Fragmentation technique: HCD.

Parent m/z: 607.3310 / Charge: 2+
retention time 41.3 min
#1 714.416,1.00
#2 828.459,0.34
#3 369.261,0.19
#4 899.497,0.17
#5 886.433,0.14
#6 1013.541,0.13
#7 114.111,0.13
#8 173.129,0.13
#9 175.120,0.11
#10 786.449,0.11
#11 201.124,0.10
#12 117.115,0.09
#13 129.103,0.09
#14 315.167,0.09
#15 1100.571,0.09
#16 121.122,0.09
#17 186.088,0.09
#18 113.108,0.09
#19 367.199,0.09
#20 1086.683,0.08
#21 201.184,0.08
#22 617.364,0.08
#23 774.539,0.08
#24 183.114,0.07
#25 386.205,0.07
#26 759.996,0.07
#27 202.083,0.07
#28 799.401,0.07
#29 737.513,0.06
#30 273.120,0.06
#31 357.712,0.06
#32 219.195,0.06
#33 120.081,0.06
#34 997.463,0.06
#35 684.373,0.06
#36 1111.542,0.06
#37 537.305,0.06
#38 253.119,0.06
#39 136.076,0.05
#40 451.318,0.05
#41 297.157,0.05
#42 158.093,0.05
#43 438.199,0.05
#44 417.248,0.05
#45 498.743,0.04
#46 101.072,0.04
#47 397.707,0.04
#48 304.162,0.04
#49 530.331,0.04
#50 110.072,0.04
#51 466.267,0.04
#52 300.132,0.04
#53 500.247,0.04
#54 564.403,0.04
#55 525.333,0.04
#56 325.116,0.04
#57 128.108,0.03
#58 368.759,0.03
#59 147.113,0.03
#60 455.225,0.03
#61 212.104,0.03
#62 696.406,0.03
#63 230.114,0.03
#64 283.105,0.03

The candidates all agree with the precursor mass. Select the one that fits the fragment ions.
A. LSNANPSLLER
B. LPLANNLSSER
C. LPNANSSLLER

Choice A (LSNANPSLLER).

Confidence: 99%
Annotated peaks:
m/z 158.093: y1-NH3
m/z 173.129: a2
m/z 175.120: y1
m/z 183.114: b2-H2O
m/z 186.088: int NA
m/z 201.124: b2
m/z 202.083: int SN
m/z 212.104: int NP
m/z 273.120: int SNA
m/z 297.157: b3-H2O
m/z 300.132: int NAN
m/z 304.162: y2
m/z 315.167: b3
m/z 357.712: y6^2
m/z 386.205: b4
m/z 417.248: y3
m/z 500.247: b5
m/z 530.331: y4
m/z 617.364: y5
m/z 696.406: y6-H2O
m/z 714.416: y6
m/z 828.459: y7
m/z 899.497: y8
m/z 1013.541: y9
m/z 1100.571: y10